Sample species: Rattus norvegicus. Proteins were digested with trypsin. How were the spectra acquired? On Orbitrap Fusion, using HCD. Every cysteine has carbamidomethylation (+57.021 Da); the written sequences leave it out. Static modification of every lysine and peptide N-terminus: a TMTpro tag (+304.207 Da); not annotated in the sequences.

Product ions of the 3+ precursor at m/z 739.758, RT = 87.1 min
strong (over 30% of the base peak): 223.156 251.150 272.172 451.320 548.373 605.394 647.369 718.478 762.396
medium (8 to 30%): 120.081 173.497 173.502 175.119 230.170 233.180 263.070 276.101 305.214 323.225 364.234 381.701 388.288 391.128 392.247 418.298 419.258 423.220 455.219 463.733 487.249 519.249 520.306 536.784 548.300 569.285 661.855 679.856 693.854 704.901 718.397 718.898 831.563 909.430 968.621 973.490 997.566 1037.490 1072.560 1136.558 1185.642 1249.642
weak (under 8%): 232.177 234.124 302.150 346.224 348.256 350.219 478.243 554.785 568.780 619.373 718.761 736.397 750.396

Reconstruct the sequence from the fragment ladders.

The neutral mass calculated from the precursor m/z 739.758 and charge 3+ is 2216.252 Da.

y ions, from the C-terminus, starting at water plus a proton (19.018):
y1 451.320: +432.302 = K(+304.21)
y2 548.373: +97.053 = P
y3 605.394: +57.021 = G
y4 718.478: +113.084 = L/I
y5 831.563: +113.085 = L/I
y6 968.621: +137.058 = H
MH+ - last y ion: 1248.64 = an open gap

b ions: N-terminus first, starting mass one proton (1.007):
b1 419.258: +418.251 = N with the terminal +304.21
b2 548.300: +129.042 = E
b3 647.369: +99.069 = V
b4 762.396: +115.027 = D
b5 909.430: +147.034 = M(+15.99)
b6 1037.490: +128.060 = Q
b7 1136.558: +99.068 = V
b8 1249.642: +113.084 = L/I

The match is NEVDM[Oxidation]QVLHLLGPK (calculated mass 2216.248 Da). Telling L from I takes more than these masses.

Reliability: 99%
Fragment assignments: int LH-CO at 223.156; int LH at 251.150; int DM[Oxidation] at 263.070; int M[Oxidation]Q at 276.101; intact tag at 305.214; int VLH at 350.219; int LHL at 364.234; int DM[Oxidation]Q at 391.128; b_1+ at 419.258; y_1+ at 451.320; a_2+ at 520.306; b_2+ at 548.300; y_2+ at 548.373; y_3+ at 605.394; a_3+ at 619.373; b_3+ at 647.369; b_9++ at 693.854; y_4+ at 718.478; b_10++ at 750.396; b_4+ at 762.396; y_5+ at 831.563; b_5+ at 909.430; y_6+ at 968.621; b_6-CH4SO+ at 973.490; b_6+ at 1037.490; b_7-CH4SO+ at 1072.560; b_7+ at 1136.558; b_8-CH4SO+ at 1185.642; b_8+ at 1249.642